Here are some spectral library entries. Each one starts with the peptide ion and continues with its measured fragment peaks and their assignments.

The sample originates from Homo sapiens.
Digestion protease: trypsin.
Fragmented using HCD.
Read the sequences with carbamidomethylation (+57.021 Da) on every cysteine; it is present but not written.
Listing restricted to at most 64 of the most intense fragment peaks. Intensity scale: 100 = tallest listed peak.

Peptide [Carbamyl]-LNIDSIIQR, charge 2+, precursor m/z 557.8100
120.081,28; 127.050,3; 129.102,33 a1; 130.086,5; 136.075,12;
147.112,7; 157.097,31 b1; 158.092,3 y1-NH3; 173.128,3 SI-CO internal; 175.119,21 y1;
183.113,5 SI-H2O internal; 185.164,5; 197.128,3; 200.139,11 NI-CO internal; 201.123,4 SI internal;
207.113,4; 211.107,3; 213.159,3; 214.082,5; 215.139,10;
221.128,3; 228.134,30 NI internal; 229.118,3 ID internal; 235.108,6; 242.149,3 IQ internal;
243.133,4; 246.180,5; 249.122,4; 254.113,3 b2-NH3; 271.139,38 b2;
286.150,7 y2-NH3; 296.196,6; 298.139,3 IDS-H2O internal; 302.149,4; 303.178,9 y2;
316.150,4 IDS internal; 318.145,3; 322.182,4; 338.208,4; 339.204,3;
356.227,6 a3; 361.150,2; 384.225,5 b3; 393.220,11; 399.234,5 y3-NH3;
416.260,21 y3; 439.216,3; 494.294,4; 508.249,10; 529.344,10 y4;
565.335,6; 599.353,2 y5-NH3; 616.376,59 y5; 623.276,20; 713.392,6 y6-H2O;
714.379,5 y6-NH3; 731.402,100 y6; 736.360,21; 826.465,3; 844.486,34 y7;
883.427,7; 941.502,10 y8-NH3; 958.529,31 y8; 970.460,11
Confidence: 99%

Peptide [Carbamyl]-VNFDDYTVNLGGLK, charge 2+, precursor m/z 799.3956
120.081,54 Imm-F; 129.102,24 y1-H2O; 130.086,15 y1-NH3; 136.075,45 Imm-Y; 143.081,37 b1;
147.113,30 y1; 157.097,10; 159.091,11; 175.119,26; 185.055,9;
185.165,8; 201.123,17 TV internal; 212.102,11; 213.087,13; 214.118,32 VN internal;
215.139,11; 226.154,10; 228.134,12 NL internal; 229.118,10; 231.061,34 DD internal;
234.123,25 NF-CO internal; 235.107,11 FD-CO internal; 243.134,8; 244.165,38; 254.149,10;
257.124,41 b2; 262.118,18 NF internal; 263.102,9 FD internal; 288.082,100; 317.217,12 y3;
325.186,13; 355.160,13; 373.172,24; 374.239,36 y4; 378.126,15 FDD internal;
391.235,21; 398.180,8; 401.164,16; 455.262,12; 477.163,8;
487.325,21 y5; 492.170,15 NFDD internal; 515.317,8; 520.242,9; 577.311,11;
601.362,43 y6; 700.434,30 y7; 788.418,20; 789.403,57; 801.485,48 y8;
805.327,14; 961.448,11; 964.547,29 y9; 1048.480,23; 1079.566,30 y10;
1176.596,11 y11-H2O; 1177.573,9 y11-NH3; 1178.551,8; 1194.592,49 y11; 1195.580,46;
1196.553,22; 1239.623,15; 1341.661,15 y12; 1455.724,9 y13
Confidence: 99%